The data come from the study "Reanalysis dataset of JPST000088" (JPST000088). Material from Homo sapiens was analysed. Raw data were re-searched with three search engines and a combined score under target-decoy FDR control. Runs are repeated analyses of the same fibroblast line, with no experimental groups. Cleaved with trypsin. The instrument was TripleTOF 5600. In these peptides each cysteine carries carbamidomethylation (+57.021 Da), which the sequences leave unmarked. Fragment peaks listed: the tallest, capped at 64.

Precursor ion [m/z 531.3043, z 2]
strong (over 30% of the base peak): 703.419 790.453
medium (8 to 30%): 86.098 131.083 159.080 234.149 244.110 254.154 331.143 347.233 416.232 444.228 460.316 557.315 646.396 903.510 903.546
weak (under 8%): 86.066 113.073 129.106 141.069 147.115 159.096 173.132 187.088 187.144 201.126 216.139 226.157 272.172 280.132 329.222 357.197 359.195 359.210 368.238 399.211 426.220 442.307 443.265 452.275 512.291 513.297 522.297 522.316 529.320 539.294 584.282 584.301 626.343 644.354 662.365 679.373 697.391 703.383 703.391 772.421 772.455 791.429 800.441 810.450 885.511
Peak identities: 147.12 [y1 +K] | 234.15 [y2 +S] | 347.23 [y3 +L] | 460.32 [y4 +I] | 646.40 [y5 +W] | 703.42 [y6 +G] | 790.45 [y7 +S] | 903.55 [y8 +L] | 452.28 [y8++] | 159.08 [b2 +GT] | 359.20 [b4 +LS] | 216.14 [y2-H2O] | 329.22 [y3-H2O] | 442.31 [y4-H2O] | 772.46 [y7-H2O] | 885.51 [y8-H2O] | 443.27 [y8-H2O++] | 141.07 [b2-H2O] | 254.15 [b3-H2O] | 584.28 [b6-H2O] | 810.45 [b8-H2O] | 131.08 [a2] | 522.30 [precursor-H2O++] | 173.13 [internal LS-CO] | 201.13 [internal LS] | 244.11 [internal GW] | 331.14 [internal SGW] | 357.20 [internal GWI] | 444.23 [internal LSGW] | 86.10 [Imm-L/I]
Interpretation: GTLSGWILSK
Probability: 99%
Close rivals: none
Elemental formula: C49H80N12O14; Monoisotopic mass: 1060.5917 Da; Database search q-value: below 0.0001; Protein match: Calnexin (CANX, P27824); Residues: 78-87